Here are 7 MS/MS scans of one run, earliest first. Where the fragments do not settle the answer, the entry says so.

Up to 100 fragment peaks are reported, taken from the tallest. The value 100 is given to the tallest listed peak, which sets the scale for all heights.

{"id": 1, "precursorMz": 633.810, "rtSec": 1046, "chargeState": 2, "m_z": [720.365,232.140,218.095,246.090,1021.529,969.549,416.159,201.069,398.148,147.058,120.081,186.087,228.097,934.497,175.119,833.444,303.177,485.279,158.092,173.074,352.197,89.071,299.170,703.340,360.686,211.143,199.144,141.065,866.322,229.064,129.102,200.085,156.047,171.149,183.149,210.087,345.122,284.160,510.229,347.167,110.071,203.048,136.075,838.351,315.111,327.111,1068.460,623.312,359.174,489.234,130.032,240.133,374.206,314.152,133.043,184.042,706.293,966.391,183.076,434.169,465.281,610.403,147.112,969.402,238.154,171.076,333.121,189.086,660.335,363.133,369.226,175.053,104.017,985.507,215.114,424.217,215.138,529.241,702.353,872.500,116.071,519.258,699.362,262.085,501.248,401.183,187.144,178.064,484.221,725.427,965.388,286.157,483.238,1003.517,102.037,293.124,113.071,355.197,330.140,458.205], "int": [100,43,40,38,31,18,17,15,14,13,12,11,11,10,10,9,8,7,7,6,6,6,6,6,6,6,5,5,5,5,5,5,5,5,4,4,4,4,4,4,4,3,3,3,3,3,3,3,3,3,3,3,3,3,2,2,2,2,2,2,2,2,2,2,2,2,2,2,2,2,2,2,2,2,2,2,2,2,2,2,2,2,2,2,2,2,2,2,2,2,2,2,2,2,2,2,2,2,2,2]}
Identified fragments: y1 +R 175.119, y2 +G 232.140, y3 +D 347.167, y4 +Y 510.229, y5 +L 623.312, y6 +P 720.365, y6^2 360.686, y7 +I 833.444, y8 +T 934.497, y9 +S 1021.529, b2 +AC[Propionamide] 246.090, b3 +S 333.121, b4 +T 434.169, y1-NH3 158.092, y2-NH3 215.114, y3-NH3 330.140, y6-H2O 702.353, y6-NH3 703.340, y9-H2O 1003.517, b3-H2O 315.111, b4-H2O 416.159, b5-H2O 529.241, a2 218.095, int(ST-H2O) 171.076, int(IP-CO) 183.149, int(TI-CO) 187.144, int(ST) 189.086, int(IP) 211.143, int(TI) 215.138, int(C[Propionamide]S) 262.085, int(C[Propionamide]ST-H2O) 345.122, int(C[Propionamide]ST) 363.133, int(PLY) 374.206, int(PLYD) 489.234, imm(Y) 136.075
Proposed peptide: AC[Propionamide]STIPLYDGR, 0.75

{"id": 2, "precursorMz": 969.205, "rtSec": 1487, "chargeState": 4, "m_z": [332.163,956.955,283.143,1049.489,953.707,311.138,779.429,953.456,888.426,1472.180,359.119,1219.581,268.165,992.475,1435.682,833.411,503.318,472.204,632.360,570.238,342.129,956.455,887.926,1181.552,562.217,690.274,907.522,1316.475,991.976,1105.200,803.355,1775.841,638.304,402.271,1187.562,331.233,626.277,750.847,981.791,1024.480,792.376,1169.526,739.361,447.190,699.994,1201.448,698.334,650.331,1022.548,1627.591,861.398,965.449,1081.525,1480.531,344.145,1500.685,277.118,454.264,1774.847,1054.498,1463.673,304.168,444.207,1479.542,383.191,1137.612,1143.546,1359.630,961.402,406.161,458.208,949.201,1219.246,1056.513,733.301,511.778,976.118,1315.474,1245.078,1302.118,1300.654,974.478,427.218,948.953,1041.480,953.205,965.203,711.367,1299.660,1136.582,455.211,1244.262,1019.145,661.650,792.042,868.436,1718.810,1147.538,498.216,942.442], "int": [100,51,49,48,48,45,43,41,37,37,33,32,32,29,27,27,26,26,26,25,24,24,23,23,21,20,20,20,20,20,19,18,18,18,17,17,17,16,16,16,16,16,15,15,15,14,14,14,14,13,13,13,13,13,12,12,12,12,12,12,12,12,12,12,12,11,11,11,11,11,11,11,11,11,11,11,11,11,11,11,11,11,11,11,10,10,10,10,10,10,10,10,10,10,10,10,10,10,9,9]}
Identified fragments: y3 +AIK 331.233, y4 +A 402.271, y5 +T 503.318, y6 +E 632.360, y7 +F 779.429, y8 +K 907.522, y8^2 454.264, y9 +D 1022.548, y9^2 511.778, y10 +N 1136.582, y11 +Y 1299.660, y11^2 650.331, y16 1774.847, y16^2 887.926, y17^2 +H 956.455, y18^2 +A 991.976, y18^3 661.650, y19^2 +N[Deamidated] 1049.489, y19^3 699.994, y21^2 +YI 1187.562, y21^3 792.042, y22^2 +D 1245.078, y26^2 1472.180, y26^3 981.791, y27^3 +K 1024.480, y32^3 1181.552, y33^3 +I 1219.246, b3 +M[Oxidation]AI 332.163, b4 +D 447.190, b5 +D 562.217, b7 +AG 690.274, b8 +I 803.355, b14 1500.685, b14^2 750.847, y26-NH3^2 1463.673, b3-CH4SO 268.165, b4-CH4SO 383.191, b5-CH4SO 498.216, b7-CH4SO 626.277, b8-CH4SO 739.361, b19-H2O^2 1041.480, a3 304.168, precursor-CH4SO^4 953.205, int(FE) 277.118, int(PED) 342.129, int(IDD) 344.145, int(DDAG) 359.119, int(PEDI) 455.211, int(PEDID) 570.238, int(PEDIDY) 733.301, y21^3 isotope 792.376, y16^2 isotope 888.426, precursor-CH4SO^4 isotope 953.456, precursor-CH4SO^4 2nd isotope 953.707, y17^2 isotope 956.955, y18^2 isotope 992.475, y33^3 isotope 1219.581, y11 isotope 1300.654, y16 isotope 1775.841
Proposed peptide: M[Oxidation]AIDDAGIKPEDIDYIN[Deamidated]AHGTSTEYNDKFETAAIK, 0.95

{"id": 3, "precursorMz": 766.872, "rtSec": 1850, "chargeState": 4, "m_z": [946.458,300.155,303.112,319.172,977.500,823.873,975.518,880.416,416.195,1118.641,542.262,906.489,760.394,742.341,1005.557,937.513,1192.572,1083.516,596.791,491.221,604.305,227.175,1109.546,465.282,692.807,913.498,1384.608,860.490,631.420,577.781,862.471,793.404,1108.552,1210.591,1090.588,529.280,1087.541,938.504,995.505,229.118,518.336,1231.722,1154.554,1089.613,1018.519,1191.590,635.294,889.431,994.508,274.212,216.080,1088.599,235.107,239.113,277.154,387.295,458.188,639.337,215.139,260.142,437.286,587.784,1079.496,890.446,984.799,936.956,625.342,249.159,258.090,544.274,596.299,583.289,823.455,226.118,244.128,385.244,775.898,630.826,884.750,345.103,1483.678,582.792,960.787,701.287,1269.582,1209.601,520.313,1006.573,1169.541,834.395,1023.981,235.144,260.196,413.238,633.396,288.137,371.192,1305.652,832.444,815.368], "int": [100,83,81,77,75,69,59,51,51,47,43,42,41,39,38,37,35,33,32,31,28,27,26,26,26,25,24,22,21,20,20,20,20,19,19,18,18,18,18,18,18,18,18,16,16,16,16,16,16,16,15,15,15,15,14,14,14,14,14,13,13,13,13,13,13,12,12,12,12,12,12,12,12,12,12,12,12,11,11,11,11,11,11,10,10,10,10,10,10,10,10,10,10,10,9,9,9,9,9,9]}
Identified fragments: y3 +SGR 319.172, y5 +GD 491.221, y6 +L 604.305, y8 +GV 760.394, y9 +E 889.431, y10 +G 946.458, y11 +H 1083.516, y11^2 542.262, y12 +A 1154.554, y12^2 577.781, y13 +D 1269.582, y13^2 635.294, y14 +D 1384.608, y14^2 692.807, y15 +V 1483.678, y15^2 742.341, y16^2 +Y 823.873, y17^2 +L 880.416, y18^2 +I 936.956, y19^2 +C[Propionamide] 1023.981, y21^2 +YQ 1169.541, y24^3 +ADK 884.750, y26^3 +DL 960.787, b3 +LAD 300.155, b4 +L 413.238, b9 1018.519, b10 +C[Propionamide] 1192.572, b10^2 596.791, b11 +I 1305.652, y20-NH3^2 1079.496, b10-H2O^2 587.784, a4 385.244, int(IL) 227.175, int(DL) 229.118, int(DK) 244.128, int(LY-CO) 249.159, int(C[Propionamide]I-CO) 260.142, int(LY) 277.154, int(C[Propionamide]I) 288.137, int(QC[Propionamide]) 303.112, int(ADLA) 371.192, int(QC[Propionamide]I) 416.195, int(QC[Propionamide]IL) 529.280
Proposed peptide: LADLADKYQC[Propionamide]ILYVDDAHGEGVLGDSGR, 0.90

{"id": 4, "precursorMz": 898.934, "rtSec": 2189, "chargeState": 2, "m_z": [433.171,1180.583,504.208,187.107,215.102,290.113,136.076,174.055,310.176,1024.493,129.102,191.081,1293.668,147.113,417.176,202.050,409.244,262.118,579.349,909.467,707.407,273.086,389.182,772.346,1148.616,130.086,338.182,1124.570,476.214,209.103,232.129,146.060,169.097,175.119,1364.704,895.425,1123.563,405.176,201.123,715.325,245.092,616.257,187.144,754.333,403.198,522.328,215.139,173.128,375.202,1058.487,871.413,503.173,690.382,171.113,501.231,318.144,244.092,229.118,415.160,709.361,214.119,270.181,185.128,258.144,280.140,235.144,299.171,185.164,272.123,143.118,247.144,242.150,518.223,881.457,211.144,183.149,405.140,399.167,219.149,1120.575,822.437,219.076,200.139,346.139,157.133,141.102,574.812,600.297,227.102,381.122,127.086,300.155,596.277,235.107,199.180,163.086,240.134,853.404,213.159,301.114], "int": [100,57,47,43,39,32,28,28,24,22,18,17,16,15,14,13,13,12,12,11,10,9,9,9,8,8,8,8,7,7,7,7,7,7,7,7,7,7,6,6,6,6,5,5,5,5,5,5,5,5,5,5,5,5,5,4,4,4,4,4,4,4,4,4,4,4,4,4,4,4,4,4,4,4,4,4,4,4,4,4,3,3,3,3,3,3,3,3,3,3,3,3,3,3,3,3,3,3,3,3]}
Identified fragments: y1 +K 147.113, y2 +Y 310.176, y3 +V 409.244, y4 +L 522.328, y5 +G 579.349, y6 +Q 707.407, y7 +D 822.437, y8 +S 909.467, y9 +D 1024.493, y10 +V 1123.563, y11 +G 1180.583, y12 +I 1293.668, y13 +A 1364.704, b2 +DV 215.102, b3 +W[Dioxidation] 433.171, b4 +A 504.208, y1-H2O 129.102, y1-NH3 130.086, y6-NH3 690.382, b3-H2O 415.160, a2 187.107, a3 405.176, a4 476.214, int(IG-CO) 143.118, int(AI-CO) 157.133, int(IG) 171.113, int(AI) 185.128, int(LV-CO) 185.164, int(LV) 213.159, int(AIG) 242.150, int(DQ) 244.092, int(W[Dioxidation]A-CO) 262.118, int(IGV) 270.181, int(GVD) 272.123, int(W[Dioxidation]A) 290.113, int(QGL) 299.171, int(DQG) 301.114, int(VW[Dioxidation]) 318.144, int(VW[Dioxidation]A) 389.182, int(W[Dioxidation]AI) 403.198, imm(Y) 136.076, y10 isotope 1124.570
Proposed peptide: DVW[Dioxidation]AIGVDSDQGLVYK, 0.90

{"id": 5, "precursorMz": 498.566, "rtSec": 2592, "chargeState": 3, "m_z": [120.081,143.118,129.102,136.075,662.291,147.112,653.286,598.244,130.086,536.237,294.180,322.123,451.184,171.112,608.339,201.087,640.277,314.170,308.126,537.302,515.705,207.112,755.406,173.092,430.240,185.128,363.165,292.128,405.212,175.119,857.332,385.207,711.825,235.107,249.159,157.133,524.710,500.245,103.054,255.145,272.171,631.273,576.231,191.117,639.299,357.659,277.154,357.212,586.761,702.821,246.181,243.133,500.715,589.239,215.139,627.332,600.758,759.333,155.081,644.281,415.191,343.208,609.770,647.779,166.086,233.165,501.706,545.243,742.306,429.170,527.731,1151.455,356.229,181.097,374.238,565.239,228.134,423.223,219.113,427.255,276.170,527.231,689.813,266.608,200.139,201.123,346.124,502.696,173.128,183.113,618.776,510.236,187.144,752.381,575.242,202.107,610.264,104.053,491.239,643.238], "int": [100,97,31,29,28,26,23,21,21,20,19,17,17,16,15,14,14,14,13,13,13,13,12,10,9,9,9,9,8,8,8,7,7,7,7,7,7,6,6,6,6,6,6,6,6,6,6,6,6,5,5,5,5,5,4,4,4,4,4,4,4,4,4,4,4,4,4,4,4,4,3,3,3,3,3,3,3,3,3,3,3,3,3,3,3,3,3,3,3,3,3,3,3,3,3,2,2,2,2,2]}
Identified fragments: y1 +K 147.112, y2 +F 294.180, y3 +E 423.223, y5 +TD 639.299, y6 +L 752.381, y9^2 +AE[Cation:Ca]V 545.243, y10^2 +F 618.776, y11^2 +S 662.291, y12^2 +V 711.825, b2 +AV 171.112, b4 +SF 405.212, b6 +AE[Cation:Ca] 643.238, b7 +V 742.306, y1-H2O 129.102, y1-NH3 130.086, y2-H2O 276.170, y2-NH3 277.154, y8-H2O^2 500.715, y9-H2O^2 536.237, y10-H2O^2 609.770, y10-NH3^2 610.264, y11-H2O^2 653.286, y12-H2O^2 702.821, a2 143.118, int(LT-CO) 187.144, int(FA-CO) 191.117, int(SF-CO) 207.112, int(LT) 215.139, int(FA) 219.113, int(SF) 235.107, int(TDE) 346.124, int(AE[Cation:Ca]VL) 451.184, imm(F) 120.081
Proposed peptide: AVSFAEVLTDEFK with a calcium ion in place of two protons (+37.947 Da) (unlocalised), 0.90

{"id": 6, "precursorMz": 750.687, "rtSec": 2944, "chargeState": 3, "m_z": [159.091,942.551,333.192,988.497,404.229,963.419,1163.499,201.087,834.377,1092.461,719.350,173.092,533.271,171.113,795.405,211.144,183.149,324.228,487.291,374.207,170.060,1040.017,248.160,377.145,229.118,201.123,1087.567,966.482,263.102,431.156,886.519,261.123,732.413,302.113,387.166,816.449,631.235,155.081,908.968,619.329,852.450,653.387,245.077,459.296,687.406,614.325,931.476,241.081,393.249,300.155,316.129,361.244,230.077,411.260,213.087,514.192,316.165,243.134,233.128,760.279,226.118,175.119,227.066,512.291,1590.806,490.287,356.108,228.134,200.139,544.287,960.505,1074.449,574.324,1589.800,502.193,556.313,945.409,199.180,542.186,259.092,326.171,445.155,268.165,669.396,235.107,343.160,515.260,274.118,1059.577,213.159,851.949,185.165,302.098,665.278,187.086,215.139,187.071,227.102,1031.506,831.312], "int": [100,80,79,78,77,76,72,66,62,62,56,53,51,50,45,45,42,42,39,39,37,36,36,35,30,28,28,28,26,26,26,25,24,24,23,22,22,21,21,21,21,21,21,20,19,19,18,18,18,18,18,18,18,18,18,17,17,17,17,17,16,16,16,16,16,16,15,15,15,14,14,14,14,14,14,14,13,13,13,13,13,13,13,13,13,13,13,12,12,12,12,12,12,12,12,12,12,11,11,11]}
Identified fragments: no assignments
Proposed peptide: no confident match

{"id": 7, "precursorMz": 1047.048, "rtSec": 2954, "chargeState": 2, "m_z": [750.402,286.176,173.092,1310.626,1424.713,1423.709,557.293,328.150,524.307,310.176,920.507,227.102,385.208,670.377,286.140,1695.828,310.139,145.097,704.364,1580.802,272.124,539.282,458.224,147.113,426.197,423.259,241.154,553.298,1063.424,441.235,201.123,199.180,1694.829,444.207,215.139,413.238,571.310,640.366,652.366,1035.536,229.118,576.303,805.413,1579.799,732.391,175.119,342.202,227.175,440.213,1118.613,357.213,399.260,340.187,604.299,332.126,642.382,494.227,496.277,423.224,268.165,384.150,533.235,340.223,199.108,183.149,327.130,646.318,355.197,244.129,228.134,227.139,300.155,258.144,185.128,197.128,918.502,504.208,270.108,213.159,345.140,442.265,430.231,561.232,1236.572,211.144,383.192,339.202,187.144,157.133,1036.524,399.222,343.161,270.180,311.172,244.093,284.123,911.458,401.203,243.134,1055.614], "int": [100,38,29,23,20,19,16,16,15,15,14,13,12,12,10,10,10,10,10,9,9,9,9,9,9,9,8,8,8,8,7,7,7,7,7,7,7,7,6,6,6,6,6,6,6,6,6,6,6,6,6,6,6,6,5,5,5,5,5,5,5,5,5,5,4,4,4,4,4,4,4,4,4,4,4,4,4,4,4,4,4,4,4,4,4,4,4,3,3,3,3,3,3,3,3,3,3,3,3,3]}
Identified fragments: y1 +K 147.113, y2 +Y 310.176, y3 +L 423.259, y4 +T 524.307, y6 +PE 750.402, y8 +GI 920.507, y9 +D 1035.536, y11 +GW[Dioxidation] 1310.626, y12 +I 1423.709, y14 +GV 1579.799, y15 +D 1694.829, b2 +TA 173.092, b3 +I 286.176, b4 +I 399.260, b6 +DG 571.310, b7 +V 670.377, y6-H2O 732.391, y10-NH3 1236.572, b3-H2O 268.165, b5-H2O 496.277, b6-H2O 553.298, b7-H2O 652.366, a2 145.097, a7 642.382, int(AI-CO) 157.133, int(IP-CO) 183.149, int(AI) 185.128, int(TL-CO) 187.144, int(TL-H2O) 197.128, int(PE-CO) 199.108, int(II-CO) 199.180, int(ID-CO) 201.123, int(IP) 211.144, int(VI) 213.159, int(TL) 215.139, int(PE) 227.102, int(II) 227.175, int(ID) 229.118, int(GVI) 270.180, int(DGV) 272.124, int(IDG) 286.140, int(PET-H2O) 310.139, int(PET) 328.150, int(IPE) 340.187, int(IID) 342.202, int(DGIP) 383.192, int(IDGV) 385.208, int(IIDG) 399.222, int(AIID) 413.238, int(IPET) 441.235, int(IGW[Dioxidation]D) 504.208, int(PETLY) 604.299, y12 isotope 1424.713, y14 isotope 1580.802, y15 isotope 1695.828
Proposed peptide: TAIIDGVIGW[Dioxidation]DGIPETLYK, 0.90

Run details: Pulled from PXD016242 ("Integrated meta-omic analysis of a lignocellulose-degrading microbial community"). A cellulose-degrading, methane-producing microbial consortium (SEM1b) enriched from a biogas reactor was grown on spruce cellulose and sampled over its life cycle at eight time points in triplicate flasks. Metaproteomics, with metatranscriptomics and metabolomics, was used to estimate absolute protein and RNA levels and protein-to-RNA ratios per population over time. Digestion enzyme: trypsin. Fragmentation: HCD; instrument: Q Exactive.